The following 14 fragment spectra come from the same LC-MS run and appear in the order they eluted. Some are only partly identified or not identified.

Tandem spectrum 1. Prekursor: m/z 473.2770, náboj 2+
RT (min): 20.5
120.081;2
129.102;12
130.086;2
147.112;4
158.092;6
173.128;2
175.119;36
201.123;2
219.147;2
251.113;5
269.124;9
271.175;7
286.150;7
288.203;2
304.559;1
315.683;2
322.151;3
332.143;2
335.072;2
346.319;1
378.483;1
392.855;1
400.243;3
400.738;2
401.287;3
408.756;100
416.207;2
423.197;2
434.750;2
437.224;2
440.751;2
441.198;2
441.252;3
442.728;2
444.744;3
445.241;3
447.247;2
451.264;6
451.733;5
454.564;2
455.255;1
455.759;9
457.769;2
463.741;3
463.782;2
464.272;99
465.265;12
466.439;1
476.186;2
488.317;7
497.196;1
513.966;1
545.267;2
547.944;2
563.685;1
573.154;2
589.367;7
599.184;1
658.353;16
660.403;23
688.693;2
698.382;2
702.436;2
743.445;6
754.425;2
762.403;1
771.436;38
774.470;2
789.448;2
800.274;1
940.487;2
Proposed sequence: ERATSILR - 99%
Annotation: 408.756 = y7++, 464.272 = p-H2O++, 771.436 = b7, 175.119 = y1, 660.403 = y6, 658.353 = b6, 269.124 = b2-NH3, 286.150 = b2, 589.367 = y5, 271.175 = y2-NH3, 488.317 = y4, 743.445 = a7, 158.092 = y1-NH3, 400.243 = y7-NH3++, 401.287 = y3, 288.203 = y2, 201.123 = int. SI, 173.128 = int. SI-CO, 545.267 = b5

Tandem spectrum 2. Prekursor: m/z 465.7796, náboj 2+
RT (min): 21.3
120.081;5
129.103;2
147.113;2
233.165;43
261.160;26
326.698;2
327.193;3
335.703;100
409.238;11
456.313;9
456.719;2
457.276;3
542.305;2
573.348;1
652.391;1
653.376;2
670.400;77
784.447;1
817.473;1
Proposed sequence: LFPVRGNK - 99%
Annotation: 335.703 = b6++, 670.400 = b6, 233.165 = a2, 261.160 = b2, 409.238 = y7++, 120.081 = Imm-F, 457.276 = b4, 327.193 = b6-NH3++, 129.103 = y1-H2O, 326.698 = b6-H2O++, 147.113 = y1, 653.376 = b6-NH3, 573.348 = y5, 652.391 = b6-H2O, 817.473 = y7, 784.447 = b7

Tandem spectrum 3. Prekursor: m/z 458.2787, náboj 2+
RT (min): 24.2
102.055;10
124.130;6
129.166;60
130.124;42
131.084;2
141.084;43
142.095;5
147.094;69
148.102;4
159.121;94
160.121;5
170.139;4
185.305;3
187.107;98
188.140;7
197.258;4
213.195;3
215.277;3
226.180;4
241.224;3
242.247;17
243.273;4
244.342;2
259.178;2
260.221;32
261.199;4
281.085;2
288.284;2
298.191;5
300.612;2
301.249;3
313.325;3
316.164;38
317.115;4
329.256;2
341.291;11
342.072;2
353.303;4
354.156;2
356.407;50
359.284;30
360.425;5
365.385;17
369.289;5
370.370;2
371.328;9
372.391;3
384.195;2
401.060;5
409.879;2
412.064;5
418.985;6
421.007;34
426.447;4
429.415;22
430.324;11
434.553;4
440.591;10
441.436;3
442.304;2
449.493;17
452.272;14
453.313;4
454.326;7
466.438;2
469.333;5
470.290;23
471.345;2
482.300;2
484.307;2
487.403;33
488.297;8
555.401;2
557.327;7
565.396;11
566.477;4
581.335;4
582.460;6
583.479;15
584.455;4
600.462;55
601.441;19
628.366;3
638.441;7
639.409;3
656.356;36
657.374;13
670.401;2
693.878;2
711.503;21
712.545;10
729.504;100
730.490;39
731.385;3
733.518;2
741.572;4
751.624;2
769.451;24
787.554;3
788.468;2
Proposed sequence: GEELKVLK - 65%; or none of these - 35%
Annotation: 656.356 = b6, 769.451 = b7, 102.055 = Imm-E, 628.366 = a6

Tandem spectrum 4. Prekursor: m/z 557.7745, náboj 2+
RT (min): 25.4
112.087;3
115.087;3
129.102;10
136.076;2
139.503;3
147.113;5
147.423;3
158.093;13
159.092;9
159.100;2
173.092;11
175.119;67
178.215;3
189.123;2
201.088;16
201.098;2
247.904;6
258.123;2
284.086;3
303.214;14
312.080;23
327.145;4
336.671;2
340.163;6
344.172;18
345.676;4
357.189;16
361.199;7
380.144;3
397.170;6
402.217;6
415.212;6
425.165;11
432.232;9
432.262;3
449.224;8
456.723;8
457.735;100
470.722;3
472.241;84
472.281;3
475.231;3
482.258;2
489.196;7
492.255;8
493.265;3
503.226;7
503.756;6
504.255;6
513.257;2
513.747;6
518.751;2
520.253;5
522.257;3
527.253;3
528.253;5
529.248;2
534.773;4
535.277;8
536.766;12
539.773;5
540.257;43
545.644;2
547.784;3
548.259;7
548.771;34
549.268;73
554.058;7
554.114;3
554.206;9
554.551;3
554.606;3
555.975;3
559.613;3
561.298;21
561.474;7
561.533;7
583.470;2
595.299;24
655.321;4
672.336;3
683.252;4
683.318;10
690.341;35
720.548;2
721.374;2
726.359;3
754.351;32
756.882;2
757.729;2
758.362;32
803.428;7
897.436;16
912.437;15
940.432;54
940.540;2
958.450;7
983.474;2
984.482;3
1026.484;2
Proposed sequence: AERYYAWR - 99%
Annotation: 457.735 = y6++, 175.119 = y1, 940.432 = b7, 548.771 = p-H2O++, 754.351 = b6, 758.362 = y5, 595.299 = y4, 344.172 = y2-NH3, 357.189 = b3, 897.436 = y6-NH3, 201.088 = b2, 912.437 = a7, 158.093 = y1-NH3, 173.092 = a2, 683.318 = b5, 432.232 = y3, 159.092 = Imm-W, 449.224 = y6-NH3++, 492.255 = a4, 503.226 = b4-NH3, 361.199 = y2, 415.212 = y3-NH3, 340.163 = b3-NH3, 513.747 = y7-NH3++, 520.253 = b4, 655.321 = a5, 522.257 = y7++, 470.722 = b7++, 112.087 = Imm-R-NH3, 726.359 = a6, 258.123 = int. AW, 136.076 = Imm-Y, 1026.484 = y7-NH3, 513.257 = y7-H2O++

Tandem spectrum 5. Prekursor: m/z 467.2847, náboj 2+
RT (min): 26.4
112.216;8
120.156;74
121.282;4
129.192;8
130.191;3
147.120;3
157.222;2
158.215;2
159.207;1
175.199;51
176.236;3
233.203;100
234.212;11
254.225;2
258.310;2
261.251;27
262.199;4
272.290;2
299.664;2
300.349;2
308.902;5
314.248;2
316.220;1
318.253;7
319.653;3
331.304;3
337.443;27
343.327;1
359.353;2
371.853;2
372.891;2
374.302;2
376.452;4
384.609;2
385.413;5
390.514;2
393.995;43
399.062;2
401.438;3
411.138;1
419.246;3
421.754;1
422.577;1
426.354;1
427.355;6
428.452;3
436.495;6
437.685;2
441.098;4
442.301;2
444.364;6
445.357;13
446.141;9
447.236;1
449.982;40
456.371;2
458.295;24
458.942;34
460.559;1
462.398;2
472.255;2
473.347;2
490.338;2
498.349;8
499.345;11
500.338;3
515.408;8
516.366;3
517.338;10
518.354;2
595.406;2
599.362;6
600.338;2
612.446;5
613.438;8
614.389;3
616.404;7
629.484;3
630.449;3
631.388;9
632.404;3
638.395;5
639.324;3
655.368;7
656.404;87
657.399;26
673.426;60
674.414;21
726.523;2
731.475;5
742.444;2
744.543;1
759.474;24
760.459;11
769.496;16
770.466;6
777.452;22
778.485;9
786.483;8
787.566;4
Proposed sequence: FLGTALRR - 60%; or none of these - 40%
Annotation: 786.483 = y7, 599.362 = y5-NH3, 472.255 = b5-H2O

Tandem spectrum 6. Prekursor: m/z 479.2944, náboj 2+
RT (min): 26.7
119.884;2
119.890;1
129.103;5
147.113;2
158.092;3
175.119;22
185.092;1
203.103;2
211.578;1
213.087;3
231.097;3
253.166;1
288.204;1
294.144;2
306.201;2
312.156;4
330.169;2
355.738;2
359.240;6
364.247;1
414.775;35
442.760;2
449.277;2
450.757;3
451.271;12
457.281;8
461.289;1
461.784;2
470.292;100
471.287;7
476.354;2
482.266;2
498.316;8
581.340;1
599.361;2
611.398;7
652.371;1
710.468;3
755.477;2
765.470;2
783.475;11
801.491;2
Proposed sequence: ETVLRALR - 99%
Annotation: 470.292 = p-H2O++, 414.775 = y7++, 175.119 = y1, 783.475 = b7, 498.316 = y4-NH3, 611.398 = y5-NH3, 359.240 = y3, 312.156 = b3-H2O, 710.468 = y6-NH3, 231.097 = b2, 213.087 = b2-H2O, 158.092 = y1-NH3, 355.738 = y6-NH3++, 755.477 = a7, 765.470 = b7-H2O, 599.361 = b5, 203.103 = a2, 306.201 = y5-NH3++, 330.169 = b3, 364.247 = y6++, 652.371 = b6-H2O, 288.204 = y2, 581.340 = b5-H2O

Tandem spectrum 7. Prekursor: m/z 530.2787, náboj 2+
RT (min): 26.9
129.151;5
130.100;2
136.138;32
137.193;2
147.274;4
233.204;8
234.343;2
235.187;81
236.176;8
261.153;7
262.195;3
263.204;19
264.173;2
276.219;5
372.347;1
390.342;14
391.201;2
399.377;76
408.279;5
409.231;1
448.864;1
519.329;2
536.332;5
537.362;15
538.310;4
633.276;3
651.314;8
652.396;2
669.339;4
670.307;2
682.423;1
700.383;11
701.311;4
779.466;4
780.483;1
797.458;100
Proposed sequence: YVPYFKDK - 60%; or none of these - 40%
Annotation: 391.201 = b6-NH3++

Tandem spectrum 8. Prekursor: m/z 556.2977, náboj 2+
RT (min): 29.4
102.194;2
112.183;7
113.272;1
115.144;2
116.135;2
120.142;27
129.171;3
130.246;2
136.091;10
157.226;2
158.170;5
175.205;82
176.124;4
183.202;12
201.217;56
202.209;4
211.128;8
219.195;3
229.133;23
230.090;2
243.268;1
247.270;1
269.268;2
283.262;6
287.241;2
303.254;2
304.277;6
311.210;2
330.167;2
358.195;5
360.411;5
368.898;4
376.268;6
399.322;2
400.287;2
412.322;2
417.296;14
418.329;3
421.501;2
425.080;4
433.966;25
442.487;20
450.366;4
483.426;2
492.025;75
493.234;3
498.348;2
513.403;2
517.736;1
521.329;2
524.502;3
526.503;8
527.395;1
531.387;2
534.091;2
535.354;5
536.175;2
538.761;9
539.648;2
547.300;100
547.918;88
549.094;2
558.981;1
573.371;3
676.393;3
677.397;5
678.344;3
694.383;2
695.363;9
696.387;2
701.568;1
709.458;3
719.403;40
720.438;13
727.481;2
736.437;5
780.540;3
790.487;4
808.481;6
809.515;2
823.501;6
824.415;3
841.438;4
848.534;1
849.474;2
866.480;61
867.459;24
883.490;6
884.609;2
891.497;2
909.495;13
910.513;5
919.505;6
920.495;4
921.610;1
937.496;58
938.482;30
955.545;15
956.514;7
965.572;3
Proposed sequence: EVFYRLER - 75%; or none of these - 25%
Annotation: 547.300 = p-H2O++, 937.496 = b7, 695.363 = b5, 883.490 = y6

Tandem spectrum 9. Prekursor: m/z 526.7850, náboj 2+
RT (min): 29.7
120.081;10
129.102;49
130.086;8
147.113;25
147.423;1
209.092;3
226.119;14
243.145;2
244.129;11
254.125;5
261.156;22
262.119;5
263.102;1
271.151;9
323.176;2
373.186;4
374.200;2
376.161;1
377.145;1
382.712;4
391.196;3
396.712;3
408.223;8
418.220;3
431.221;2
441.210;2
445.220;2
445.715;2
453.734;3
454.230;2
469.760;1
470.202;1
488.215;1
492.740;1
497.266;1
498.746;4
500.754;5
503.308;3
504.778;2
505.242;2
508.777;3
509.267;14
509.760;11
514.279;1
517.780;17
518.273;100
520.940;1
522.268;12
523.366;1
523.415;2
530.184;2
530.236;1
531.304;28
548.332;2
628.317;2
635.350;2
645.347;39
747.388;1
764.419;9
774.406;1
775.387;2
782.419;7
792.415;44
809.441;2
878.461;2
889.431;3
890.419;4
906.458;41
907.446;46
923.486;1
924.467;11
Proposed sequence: NRFLNFNK - 99%
Annotation: 518.273 = p-NH3++, 129.102 = y1-H2O, 792.415 = b6, 906.458 = b7, 645.347 = b5, 531.304 = b4, 147.113 = y1, 261.156 = y2, 517.780 = p-H2O++, 522.268 = y4, 244.129 = y2-NH3, 120.081 = Imm-F, 271.151 = b2, 764.419 = a6, 408.223 = y3, 130.086 = y1-NH3, 782.419 = y6, 262.119 = int. NF, 254.125 = b2-NH3, 418.220 = b3, 503.308 = a4, 396.712 = b6++, 889.431 = b7-NH3, 391.196 = y3-NH3, 453.734 = b7++, 878.461 = a7, 323.176 = b5++, 775.387 = b6-NH3, 243.145 = y2-H2O, 445.220 = b7-NH3++, 635.350 = y5, 505.242 = y4-NH3, 628.317 = b5-NH3, 376.161 = int. NFN, 514.279 = b4-NH3, 469.760 = y7++, 774.406 = b6-H2O

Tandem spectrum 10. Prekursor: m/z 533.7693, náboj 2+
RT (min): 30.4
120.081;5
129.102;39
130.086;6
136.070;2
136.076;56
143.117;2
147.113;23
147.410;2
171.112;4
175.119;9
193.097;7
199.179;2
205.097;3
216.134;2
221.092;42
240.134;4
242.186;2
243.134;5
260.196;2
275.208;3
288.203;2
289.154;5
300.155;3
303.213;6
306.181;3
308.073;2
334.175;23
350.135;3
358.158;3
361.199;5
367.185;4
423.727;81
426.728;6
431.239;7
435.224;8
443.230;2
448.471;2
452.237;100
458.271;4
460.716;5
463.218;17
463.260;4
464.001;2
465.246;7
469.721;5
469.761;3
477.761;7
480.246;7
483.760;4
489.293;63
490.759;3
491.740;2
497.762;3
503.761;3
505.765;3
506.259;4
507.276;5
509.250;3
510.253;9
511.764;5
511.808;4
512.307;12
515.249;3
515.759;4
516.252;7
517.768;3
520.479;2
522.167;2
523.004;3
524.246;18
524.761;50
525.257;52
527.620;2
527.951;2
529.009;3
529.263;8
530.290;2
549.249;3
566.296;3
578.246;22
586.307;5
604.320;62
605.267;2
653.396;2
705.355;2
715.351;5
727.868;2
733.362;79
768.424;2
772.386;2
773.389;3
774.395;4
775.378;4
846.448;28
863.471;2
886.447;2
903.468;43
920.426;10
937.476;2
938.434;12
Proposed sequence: YGLEDWRK - 99%
Annotation: 452.237 = y7++, 423.727 = y6++, 733.362 = y5, 489.293 = y3, 604.320 = y4, 136.076 = Imm-Y, 525.257 = p-NH3++, 524.761 = p-H2O++, 903.468 = y7, 221.092 = b2, 129.102 = y1-H2O, 846.448 = y6, 147.113 = y1, 334.175 = b3, 578.246 = b5, 463.218 = b4, 920.426 = b7, 435.224 = a4, 193.097 = a2, 303.213 = y2, 130.086 = y1-NH3, 460.716 = b7++, 715.351 = y5-H2O, 586.307 = y4-H2O, 243.134 = int. LE, 367.185 = y5++, 171.112 = int. GL, 358.158 = int. LED, 306.181 = a3, 300.155 = int. GLE, 443.230 = y7-H2O++, 143.117 = int. GL-CO, 886.447 = y7-NH3

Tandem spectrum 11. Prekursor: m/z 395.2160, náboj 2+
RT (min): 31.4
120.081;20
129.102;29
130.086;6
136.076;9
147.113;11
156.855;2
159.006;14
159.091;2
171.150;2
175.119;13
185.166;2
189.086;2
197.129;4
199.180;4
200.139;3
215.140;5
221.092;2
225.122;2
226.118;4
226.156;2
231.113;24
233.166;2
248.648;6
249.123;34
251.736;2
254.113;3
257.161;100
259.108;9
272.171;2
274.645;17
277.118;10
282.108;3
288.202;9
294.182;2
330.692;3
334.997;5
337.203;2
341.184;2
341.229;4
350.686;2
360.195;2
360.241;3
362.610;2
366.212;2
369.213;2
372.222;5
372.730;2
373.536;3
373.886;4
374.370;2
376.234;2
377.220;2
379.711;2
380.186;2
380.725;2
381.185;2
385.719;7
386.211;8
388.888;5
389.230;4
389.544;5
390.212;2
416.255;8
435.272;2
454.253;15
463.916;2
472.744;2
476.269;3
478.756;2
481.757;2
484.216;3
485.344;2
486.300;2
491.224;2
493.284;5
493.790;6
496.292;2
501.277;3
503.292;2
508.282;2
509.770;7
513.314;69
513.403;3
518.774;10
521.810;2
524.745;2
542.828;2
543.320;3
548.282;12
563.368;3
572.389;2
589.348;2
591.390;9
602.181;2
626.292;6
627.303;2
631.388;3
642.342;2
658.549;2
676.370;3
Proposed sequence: EFPQIR - 95%
Annotation: 257.161 = y4++, 513.314 = y4, 249.123 = a2, 120.081 = Imm-F, 175.119 = y1, 277.118 = b2, 288.202 = y2, 259.108 = b2-H2O, 386.211 = p-H2O++, 416.255 = y3, 248.648 = y4-NH3++, 226.118 = int. PQ, 330.692 = y5++, 484.216 = b4-H2O, 496.292 = y4-NH3

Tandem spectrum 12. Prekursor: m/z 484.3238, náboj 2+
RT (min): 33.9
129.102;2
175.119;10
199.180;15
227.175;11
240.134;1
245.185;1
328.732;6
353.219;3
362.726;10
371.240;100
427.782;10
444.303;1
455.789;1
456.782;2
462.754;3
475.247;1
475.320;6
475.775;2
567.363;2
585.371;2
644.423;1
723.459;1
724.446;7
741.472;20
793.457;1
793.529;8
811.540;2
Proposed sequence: ILPSLLRR - 99%
Annotation: 371.240 = y6++, 741.472 = y6, 199.180 = a2, 227.175 = b2, 427.782 = y7++, 362.726 = y6-NH3++, 175.119 = y1, 793.529 = b7, 724.446 = y6-NH3, 475.320 = p-H2O++, 567.363 = int. PSLLR, 444.303 = y3, 723.459 = y6-H2O, 644.423 = y5

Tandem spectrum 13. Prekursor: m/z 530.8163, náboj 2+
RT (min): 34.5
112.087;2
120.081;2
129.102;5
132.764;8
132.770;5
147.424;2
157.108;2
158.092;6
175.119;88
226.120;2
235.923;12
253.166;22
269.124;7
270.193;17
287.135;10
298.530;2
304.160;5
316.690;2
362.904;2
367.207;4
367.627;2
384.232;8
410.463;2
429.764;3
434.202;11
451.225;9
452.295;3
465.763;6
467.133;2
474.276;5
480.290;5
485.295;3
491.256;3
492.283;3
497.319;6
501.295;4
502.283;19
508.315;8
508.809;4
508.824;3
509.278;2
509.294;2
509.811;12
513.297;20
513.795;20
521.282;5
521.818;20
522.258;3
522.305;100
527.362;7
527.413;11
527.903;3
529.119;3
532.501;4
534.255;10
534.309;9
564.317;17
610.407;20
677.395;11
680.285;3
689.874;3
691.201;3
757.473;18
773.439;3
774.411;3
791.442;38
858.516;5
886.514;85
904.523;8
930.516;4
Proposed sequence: LRNILFER - 99%
Annotation: 522.305 = p-NH3++, 175.119 = y1, 886.514 = b7, 791.442 = y6, 253.166 = b2-NH3, 521.818 = p-H2O++, 610.407 = b5, 757.473 = b6, 564.317 = y4, 270.193 = b2, 677.395 = y5, 434.202 = y3-NH3, 287.135 = y2-NH3, 451.225 = y3, 384.232 = b3, 497.319 = b4, 158.092 = y1-NH3, 465.763 = y7-NH3++, 304.160 = y2, 858.516 = a7, 480.290 = b4-NH3, 474.276 = y7++, 367.207 = b3-NH3, 930.516 = y7-NH3, 774.411 = y6-NH3, 773.439 = y6-H2O, 112.087 = Imm-R-NH3, 120.081 = Imm-F, 157.108 = y1-H2O

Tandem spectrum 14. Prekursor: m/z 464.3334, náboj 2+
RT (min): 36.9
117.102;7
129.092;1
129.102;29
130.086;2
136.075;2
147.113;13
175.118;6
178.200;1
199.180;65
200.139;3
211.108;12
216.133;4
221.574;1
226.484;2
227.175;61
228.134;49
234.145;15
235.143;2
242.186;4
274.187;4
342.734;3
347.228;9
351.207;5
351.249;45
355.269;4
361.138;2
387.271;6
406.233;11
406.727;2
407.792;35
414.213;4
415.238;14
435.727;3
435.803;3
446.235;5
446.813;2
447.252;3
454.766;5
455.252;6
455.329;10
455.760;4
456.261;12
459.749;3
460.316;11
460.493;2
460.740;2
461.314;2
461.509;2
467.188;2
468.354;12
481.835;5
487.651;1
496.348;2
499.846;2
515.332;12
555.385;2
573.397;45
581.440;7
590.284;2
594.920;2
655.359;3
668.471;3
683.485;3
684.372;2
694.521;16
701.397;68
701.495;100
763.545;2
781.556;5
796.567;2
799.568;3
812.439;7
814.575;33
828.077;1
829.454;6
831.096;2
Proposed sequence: ILKLLISK - 99%
Annotation: 701.495 = y6, 199.180 = a2, 227.175 = b2, 573.397 = y5, 351.249 = y6++, 407.792 = y7++, 814.575 = y7, 129.102 = y1-H2O, 694.521 = b6, 234.145 = y2, 147.113 = y1, 468.354 = b4, 460.316 = y4, 455.329 = p-H2O++, 347.228 = y3, 581.440 = b5, 781.556 = b7, 355.269 = b3, 242.186 = int. LK, 216.133 = y2-H2O, 342.734 = y6-NH3++, 683.485 = y6-H2O, 555.385 = y5-H2O, 130.086 = y1-NH3, 763.545 = b7-H2O, 796.567 = y7-H2O

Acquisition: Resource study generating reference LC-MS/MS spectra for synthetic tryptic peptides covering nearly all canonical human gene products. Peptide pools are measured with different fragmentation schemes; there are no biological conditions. Sample details: run type: standard. The fragments were produced by HCD. Sample: chemically synthesised peptides.